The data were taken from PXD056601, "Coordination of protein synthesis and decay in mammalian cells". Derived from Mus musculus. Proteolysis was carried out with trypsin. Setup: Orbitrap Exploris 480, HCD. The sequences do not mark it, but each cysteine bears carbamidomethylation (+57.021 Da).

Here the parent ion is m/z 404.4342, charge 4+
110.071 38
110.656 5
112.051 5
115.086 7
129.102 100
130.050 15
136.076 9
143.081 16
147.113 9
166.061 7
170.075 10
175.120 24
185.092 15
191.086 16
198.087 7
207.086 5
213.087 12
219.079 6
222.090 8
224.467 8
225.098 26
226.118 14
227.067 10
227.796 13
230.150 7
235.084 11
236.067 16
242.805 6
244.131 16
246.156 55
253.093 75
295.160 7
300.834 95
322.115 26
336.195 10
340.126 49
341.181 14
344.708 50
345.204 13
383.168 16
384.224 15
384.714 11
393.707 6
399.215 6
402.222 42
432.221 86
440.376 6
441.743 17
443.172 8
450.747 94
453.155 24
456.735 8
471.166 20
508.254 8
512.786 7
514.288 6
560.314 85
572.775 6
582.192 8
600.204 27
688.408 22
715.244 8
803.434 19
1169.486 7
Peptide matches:
* DHSMEDPDKKGEAR - 0.99
Mods: none
Calculated mass: 1613.7104 Da
Matched intensity: 72%
Backbone bonds with an ion: 11 of 13
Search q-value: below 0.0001
Protein match: (E3-independent) E2 ubiquitin-conjugating enzyme UBE2O (Ube2o, Q6ZPJ3)
Taxon: Mus musculus
Residues the ladder does not order: D1-H2, G11-E12
Fragment matches:
immonium H 110.071
y1 175.120
internal-DP-CO 185.092
internal-SM-CO 191.086
internal-DP 213.087
internal-SM 219.079
a2 225.098
b2-H2O 235.084
internal-DK 244.131
y2 246.156
b2 253.093
y8+++ 300.834
b3-H2O 322.115
y6-NH3++ 336.195
b3 340.126
internal-PDK 341.181
y6++ 344.708
y7-NH3++ 393.707
y7++ 402.222
y4 432.221
y8-H2O++ 441.743
a4 443.172
y8++ 450.747
b4-H2O 453.155
b4 471.166
y9++ 508.254
y5 560.314
y10++ 572.775
b5-H2O 582.192
b5 600.204
y6 688.408
y7 803.434